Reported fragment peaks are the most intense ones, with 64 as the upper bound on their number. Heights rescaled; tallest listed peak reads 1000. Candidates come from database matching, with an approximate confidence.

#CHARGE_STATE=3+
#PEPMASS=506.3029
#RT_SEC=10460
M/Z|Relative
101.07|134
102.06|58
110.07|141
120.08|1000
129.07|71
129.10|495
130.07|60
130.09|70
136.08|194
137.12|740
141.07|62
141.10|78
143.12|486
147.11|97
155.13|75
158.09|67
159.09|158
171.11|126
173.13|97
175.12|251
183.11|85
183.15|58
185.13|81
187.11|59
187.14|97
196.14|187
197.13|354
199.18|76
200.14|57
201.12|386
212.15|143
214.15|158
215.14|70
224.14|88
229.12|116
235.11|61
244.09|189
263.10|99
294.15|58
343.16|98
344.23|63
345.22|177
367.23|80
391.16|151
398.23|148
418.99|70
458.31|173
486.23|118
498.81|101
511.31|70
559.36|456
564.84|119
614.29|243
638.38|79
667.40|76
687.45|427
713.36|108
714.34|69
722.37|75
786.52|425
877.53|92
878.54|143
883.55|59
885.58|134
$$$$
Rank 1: QLFDQVVKTIGLR [confident]
Calculated monoisotopic mass: 1515.8773 Da
Precursor mass error: +6.3 ppm
Order not fixed by the main ion series: Q1-L2, D4-Q5, G11-L12
Labelled peaks: 101.07 (a1) | 120.08 (F immonium) | 143.12 (int IG-CO) | 158.09 (y1-NH3) | 171.11 (int IG) | 175.12 (y1) | 187.14 (int TI-CO) | 197.13 (int TI-H2O) | 214.15 (a2) | 215.14 (int TI) | 224.14 (b2-H2O) | 235.11 (int FD-CO) | 244.09 (int DQ) | 263.10 (int FD) | 343.16 (int DQV) | 344.23 (y6++) | 345.22 (y3) | 391.16 (int FDQ) | 458.31 (y4) | 486.23 (b4-H2O) | 498.81 (y9-NH3++) | 559.36 (y5) | 564.84 (y10++) | 614.29 (b5-H2O) | 638.38 (y11++) | 687.45 (y6) | 713.36 (b6-H2O) | 714.34 (b6-NH3) | 786.52 (y7) | 885.58 (y8)

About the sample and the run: Sample species: Homo sapiens. Sample details: material: breast tumour tissue (FFPE) spiked with super-SILAC mix. Digestion: trypsin. The spectra were recorded with HCD fragmentation.